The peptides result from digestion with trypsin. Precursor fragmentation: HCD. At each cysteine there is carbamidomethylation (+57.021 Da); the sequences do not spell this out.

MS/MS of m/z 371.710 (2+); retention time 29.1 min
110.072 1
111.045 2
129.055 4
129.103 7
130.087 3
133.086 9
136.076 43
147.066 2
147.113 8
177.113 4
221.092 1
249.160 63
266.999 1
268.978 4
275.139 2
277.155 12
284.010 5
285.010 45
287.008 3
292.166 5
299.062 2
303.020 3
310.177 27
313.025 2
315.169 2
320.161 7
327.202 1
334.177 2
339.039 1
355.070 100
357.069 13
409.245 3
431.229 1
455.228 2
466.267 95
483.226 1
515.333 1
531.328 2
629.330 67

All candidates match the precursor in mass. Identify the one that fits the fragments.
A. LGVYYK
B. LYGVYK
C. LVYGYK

Answer: B

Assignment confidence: 0.98
Fragment annotation: 129.103 = y1-H2O, 130.087 = y1-NH3, 136.076 = Y immonium, 147.113 = y1, 221.092 = int. YG, 249.160 = a2, 277.155 = b2, 292.166 = y2-H2O, 310.177 = y2, 315.169 = y5++, 320.161 = int. YGV, 334.177 = b3, 409.245 = y3, 466.267 = y4, 483.226 = int. YGVY, 629.330 = y5